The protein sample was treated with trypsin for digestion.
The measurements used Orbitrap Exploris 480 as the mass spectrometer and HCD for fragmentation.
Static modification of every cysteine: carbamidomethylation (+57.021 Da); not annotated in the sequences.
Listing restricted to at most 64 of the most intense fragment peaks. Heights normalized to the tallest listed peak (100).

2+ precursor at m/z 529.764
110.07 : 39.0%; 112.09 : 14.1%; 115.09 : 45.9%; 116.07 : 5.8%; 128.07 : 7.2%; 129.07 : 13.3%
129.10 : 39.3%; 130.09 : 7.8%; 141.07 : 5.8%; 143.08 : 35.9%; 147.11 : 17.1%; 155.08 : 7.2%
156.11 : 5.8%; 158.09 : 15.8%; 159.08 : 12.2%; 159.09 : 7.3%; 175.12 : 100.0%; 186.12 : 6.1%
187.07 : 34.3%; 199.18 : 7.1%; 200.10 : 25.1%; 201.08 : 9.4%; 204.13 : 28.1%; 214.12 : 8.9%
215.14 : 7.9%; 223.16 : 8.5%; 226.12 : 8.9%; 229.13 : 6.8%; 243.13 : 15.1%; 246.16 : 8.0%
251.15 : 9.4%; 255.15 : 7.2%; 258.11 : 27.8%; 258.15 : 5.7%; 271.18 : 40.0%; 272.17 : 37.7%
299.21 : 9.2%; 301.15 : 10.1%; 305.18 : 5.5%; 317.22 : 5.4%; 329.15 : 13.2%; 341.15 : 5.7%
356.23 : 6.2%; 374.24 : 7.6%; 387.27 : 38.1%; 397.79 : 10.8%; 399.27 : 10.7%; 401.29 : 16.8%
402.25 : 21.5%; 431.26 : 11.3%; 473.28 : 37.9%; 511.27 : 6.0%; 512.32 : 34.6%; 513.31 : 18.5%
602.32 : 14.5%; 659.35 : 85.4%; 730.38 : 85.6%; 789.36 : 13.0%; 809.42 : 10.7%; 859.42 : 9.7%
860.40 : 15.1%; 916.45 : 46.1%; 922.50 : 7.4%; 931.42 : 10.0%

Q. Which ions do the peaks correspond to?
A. 175.12 is y1 +R, 246.16 is y2 +A, 402.25 is y4 +GV, 473.28 is y5 +A, 602.32 is y6 +E, 659.35 is y7 +G, 730.38 is y8 +A, 859.42 is y9 +E, 916.45 is y10 +G, 143.08 is b2 +AA, 200.10 is b3 +G, 329.15 is b4 +E, 158.09 is y1-NH3, 229.13 is y2-NH3, 115.09 is a2, 301.15 is a4, 129.07 is internal-AG, 159.08 is internal-GE-CO, 187.07 is internal-GE, 258.11 is internal-AGE, 112.09 is Imm-R-NH3

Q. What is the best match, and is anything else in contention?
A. AAGEAGEAGVAR
ID confidence: secure

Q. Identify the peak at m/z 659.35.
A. The signal at m/z 659.35 is annotated y7: the last 7 residues (GEAGVAR), charge 1+.

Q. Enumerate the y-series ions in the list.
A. y1, y2, y4, y5, y6, y7, y8, y9 and y10.

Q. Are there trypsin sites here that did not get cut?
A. No site was missed.